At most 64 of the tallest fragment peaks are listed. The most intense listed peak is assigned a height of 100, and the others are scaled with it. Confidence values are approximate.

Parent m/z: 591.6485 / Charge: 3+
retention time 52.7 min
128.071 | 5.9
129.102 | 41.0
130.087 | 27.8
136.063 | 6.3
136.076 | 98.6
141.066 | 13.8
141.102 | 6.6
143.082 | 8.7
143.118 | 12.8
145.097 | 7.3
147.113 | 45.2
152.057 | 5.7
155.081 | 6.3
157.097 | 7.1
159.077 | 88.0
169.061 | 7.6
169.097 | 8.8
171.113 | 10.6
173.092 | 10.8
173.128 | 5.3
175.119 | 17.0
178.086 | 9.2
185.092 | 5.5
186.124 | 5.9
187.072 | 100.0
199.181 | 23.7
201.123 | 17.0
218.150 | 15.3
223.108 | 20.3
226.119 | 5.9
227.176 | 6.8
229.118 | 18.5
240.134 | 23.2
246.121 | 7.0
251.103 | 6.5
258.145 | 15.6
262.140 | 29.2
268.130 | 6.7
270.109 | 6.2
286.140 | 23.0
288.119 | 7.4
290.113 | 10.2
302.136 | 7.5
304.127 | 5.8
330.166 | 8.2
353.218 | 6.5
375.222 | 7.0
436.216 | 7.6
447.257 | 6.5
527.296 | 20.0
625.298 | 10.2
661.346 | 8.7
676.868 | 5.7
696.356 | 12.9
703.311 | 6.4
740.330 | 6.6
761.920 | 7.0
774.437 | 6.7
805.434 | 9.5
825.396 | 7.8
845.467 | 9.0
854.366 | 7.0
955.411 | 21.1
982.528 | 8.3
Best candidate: YSGLANK[Carbamidomethyl]HAIDVSAAAK, 0.70
Observed mass: 1771.924 Da
Ion assignments:
y1-H2O: 129.102
y1-NH3: 130.087
immonium Y: 136.076
y3(2+): 145.097
y1: 147.113
y2-NH3: 201.123
y2: 218.150
a2: 223.108
int SGL-H2O: 240.134
b2: 251.103
int SGL: 258.145
b3-H2O: 290.113
int DVS: 302.136
y5: 447.257
y7: 661.346
y13(2+): 676.868
y15(2+): 761.920
y8: 774.437
y16(2+): 805.434
y9: 845.467
y10: 982.528

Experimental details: The study covers Caenorhabditis elegans and Homo sapiens. The peptides result from digestion with trypsin. How were the spectra acquired? On Q Exactive HF, using HCD.